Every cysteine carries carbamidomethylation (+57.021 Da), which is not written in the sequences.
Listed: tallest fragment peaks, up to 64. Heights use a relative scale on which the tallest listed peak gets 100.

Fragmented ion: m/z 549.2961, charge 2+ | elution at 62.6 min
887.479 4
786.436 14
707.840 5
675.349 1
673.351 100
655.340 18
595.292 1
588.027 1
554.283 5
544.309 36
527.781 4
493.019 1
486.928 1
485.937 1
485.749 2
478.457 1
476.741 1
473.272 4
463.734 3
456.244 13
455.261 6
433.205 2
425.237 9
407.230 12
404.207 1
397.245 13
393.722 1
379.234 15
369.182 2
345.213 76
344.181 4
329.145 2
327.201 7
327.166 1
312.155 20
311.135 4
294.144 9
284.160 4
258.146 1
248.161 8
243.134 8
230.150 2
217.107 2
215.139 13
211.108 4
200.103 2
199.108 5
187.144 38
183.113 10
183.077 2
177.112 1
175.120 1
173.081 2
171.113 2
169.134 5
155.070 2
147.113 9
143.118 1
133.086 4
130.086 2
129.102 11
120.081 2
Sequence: (pyro)-QVTIEAQPTK (99%)
Modifications: cyclisation to pyroglutamate on the N-terminus | Formula: C48H80N12O17 | Precursor mass error: +1.1 ppm | Protein match: Pregnancy-specific beta-1-glycoprotein 8 (PSG8, Q9UQ74) | Position in protein: 35-44 | Species: Homo sapiens | Order not fixed by the main ion series: Q1-V2
Annotated peaks:
129.10	y1-H2O+
130.09	y1-NH3+
147.11	y1+
171.11	int(PT-CO)
183.11	a2+
187.14	int(TI-CO)
199.11	int(PT)
200.10	int(AQ)
211.11	b2+
215.14	int(TI)
230.15	y2-H2O+
243.13	int(IE)
248.16	y2+
284.16	a3+
294.14	b3-H2O+
311.14	int(EAQ-H2O)
312.16	b3+
327.17	int(QPT)
327.20	y3-H2O+
329.15	int(EAQ)
344.18	int(TIE)
345.21	y3+
393.72	y7++
397.25	a4+
407.23	b4-H2O+
425.24	b4+
455.26	y4-H2O+
456.24	y4-NH3+
473.27	y4+
544.31	y5+
554.28	b5+
655.34	y6-H2O+
673.35	y6+
786.44	y7+
887.48	y8+

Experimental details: Source species: Homo sapiens. Fragmentation technique: HCD.